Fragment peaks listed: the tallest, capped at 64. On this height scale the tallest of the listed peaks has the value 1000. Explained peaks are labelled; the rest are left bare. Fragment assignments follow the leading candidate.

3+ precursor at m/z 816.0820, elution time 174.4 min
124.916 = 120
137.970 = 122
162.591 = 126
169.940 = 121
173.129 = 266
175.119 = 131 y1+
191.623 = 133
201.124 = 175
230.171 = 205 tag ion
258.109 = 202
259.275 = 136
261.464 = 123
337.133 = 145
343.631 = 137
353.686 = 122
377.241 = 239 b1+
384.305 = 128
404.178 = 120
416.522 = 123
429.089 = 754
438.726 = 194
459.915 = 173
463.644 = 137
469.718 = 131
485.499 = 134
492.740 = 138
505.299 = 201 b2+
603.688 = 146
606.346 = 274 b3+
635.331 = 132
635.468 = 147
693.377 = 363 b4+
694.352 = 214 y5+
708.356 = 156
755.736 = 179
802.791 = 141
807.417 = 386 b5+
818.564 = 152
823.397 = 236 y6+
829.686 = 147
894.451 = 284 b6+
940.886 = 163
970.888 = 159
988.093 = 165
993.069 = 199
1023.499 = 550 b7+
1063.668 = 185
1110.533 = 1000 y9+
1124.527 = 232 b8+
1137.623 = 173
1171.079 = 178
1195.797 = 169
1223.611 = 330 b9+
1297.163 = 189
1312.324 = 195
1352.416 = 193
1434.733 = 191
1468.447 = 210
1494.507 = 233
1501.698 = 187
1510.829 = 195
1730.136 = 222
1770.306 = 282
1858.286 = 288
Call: [+229.1629]-FQTSNSETVLSSLEQYVER
Posterior probability: 0.99
Lower-ranked matches: none
Modifications: a TMT 6/10/11-plex tag on the N-terminus
Calculated monoisotopic mass: 2445.2226 Da
Cleavages seen: 13 of 18
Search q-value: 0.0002
Protein: Endoplasmin (A0A3Q2FP25)
Precursor neutral mass: 2445.224 Da
Order taken from the database: S11-L13, Q15-E18

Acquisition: Organism of origin: Cyprinodon variegatus. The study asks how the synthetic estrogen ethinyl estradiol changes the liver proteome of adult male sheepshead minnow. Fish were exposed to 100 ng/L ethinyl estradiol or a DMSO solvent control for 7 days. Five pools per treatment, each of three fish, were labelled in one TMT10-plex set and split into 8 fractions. Sample conditions: run type: fraction series; material: liver; sex: male; TMT mix: 5 ethinyl estradiol 100 ng/L pools and 5 solvent control (DMSO) pools; time: 7 days exposure. Peptides were produced with trypsin as the protease. Mass spectrometer used: LTQ Orbitrap Elite.